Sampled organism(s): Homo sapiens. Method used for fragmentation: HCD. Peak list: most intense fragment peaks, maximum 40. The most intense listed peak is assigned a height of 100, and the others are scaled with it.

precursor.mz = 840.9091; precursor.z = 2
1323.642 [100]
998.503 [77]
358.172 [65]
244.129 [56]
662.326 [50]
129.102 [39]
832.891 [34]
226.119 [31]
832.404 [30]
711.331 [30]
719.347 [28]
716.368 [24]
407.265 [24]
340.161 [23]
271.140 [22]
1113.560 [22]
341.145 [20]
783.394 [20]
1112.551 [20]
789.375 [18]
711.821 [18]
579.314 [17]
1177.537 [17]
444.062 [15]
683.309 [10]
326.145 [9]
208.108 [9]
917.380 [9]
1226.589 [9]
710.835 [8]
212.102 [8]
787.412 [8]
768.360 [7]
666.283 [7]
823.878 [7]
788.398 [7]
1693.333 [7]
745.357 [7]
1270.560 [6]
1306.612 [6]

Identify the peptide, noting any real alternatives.
DKNPNNPNAHGDFLK, 99%

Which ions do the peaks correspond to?
1323.642: y12, 998.503: y9, 358.172: b3, 244.129: b2, 662.326: y12++, 129.102: y1-H2O, 226.119: b2-H2O, 719.347: y13++, 716.368: y6, 407.265: y3, 340.161: b3-H2O, 1113.560: y10 13C, 341.145: b3-NH3, 783.394: y14++, 1112.551: y10, 579.314: y5, 683.309: b6, 326.145: int NPN, 1226.589: y11, 710.835: y13-NH3++, 212.102: int NP, 787.412: y7, 666.283: b6-NH3, 1306.612: y12-NH3

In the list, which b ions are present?
b2, b3 and b6.

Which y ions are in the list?
y3, y5, y6, y7, y9, y10, y11, y12, y13 and y14.

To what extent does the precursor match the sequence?
Calculation gives m/z 840.9081, hence an error of +1.2 ppm.